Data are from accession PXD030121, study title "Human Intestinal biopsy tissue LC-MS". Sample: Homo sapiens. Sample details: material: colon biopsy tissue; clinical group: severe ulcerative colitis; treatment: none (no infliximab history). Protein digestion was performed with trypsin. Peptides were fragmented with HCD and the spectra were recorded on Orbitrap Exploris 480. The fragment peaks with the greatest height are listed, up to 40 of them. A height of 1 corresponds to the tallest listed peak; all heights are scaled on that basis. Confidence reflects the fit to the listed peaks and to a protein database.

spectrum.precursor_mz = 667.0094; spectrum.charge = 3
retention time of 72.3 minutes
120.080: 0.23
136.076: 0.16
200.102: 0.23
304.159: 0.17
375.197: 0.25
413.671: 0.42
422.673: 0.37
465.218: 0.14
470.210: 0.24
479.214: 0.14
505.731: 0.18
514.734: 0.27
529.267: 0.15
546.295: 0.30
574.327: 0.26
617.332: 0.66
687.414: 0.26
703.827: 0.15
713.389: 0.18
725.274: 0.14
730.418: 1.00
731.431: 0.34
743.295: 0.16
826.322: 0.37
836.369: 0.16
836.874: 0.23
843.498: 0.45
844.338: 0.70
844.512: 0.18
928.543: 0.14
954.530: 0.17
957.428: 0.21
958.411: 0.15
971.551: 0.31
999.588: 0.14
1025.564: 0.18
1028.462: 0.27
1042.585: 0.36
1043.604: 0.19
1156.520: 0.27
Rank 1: SHDTTSNTLAQLLAK[Carbamyl]AER
Certainty: high
Modifications: carbamylation on K15
Elemental formula: C82H139N27O31
Theoretical neutral mass: 1998.0130 Da
Error: -3.3 ppm
Bonds covered: 10 of 17
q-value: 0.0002
Source protein: Caveolae-associated protein 3 (CAVIN3, Q969G5)
Protein positions: 70-87
Species: Homo sapiens
Precursor neutral mass: 1998.006 Da
Annotated peaks: 730.418 y6; 844.338 b8; 617.332 y5; 843.498 y7; 413.671 b8-H2O++; 826.322 b8-H2O; 422.673 b8++; 1042.585 y9; 971.551 y8; 546.295 y4; 1028.462 b10; 1156.520 b11; 514.734 b10++; 375.197 y3; 470.210 b9-H2O++; 200.102 internal AQ; 957.428 b9; 505.731 b10-H2O++; 713.389 y6-NH3; 1025.564 y9-NH3; 954.530 y8-NH3; 304.159 y2; 743.295 b7; 529.267 y4-NH3; 479.214 b9++; 725.274 b7-H2O